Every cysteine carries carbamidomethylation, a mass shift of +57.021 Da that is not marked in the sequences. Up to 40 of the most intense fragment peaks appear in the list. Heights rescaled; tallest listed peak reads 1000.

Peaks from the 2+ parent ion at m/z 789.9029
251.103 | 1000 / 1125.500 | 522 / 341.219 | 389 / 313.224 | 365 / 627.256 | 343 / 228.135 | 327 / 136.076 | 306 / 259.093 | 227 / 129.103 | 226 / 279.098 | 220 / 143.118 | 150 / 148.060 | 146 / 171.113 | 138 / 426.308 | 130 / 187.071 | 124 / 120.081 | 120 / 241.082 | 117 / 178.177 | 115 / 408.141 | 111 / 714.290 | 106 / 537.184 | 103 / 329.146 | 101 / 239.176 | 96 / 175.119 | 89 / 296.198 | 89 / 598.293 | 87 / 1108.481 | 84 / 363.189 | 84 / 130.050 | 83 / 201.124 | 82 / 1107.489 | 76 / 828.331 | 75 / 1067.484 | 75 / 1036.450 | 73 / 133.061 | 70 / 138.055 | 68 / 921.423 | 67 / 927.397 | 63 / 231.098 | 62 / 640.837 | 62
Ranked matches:
#1 GIGLIPTVNSPGHMDA (0.99)
Modifications: none; Formula: C68H111N19O22S; Mass error: +2.6 ppm; Share of listed intensity explained: 41%; Backbone bonds with an ion: 8 of 15; Neutral mass: 1577.791 Da; Termini: one end was not made by the enzyme; Order not fixed by the main ion series: G1-I2, P6-T7, P11-A16
What each peak is:
627.256  y6
714.290  y7
828.331  y8
927.397  y9
1125.500  y11
171.113  b2
228.135  b3
341.219  b4
187.071  y2-H2O
1107.489  y11-H2O
1108.481  y11-NH3
143.118  a2
313.224  a4

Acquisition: Digestion of the proteins employed trypsin. Acquired on Orbitrap Fusion Lumos with HCD.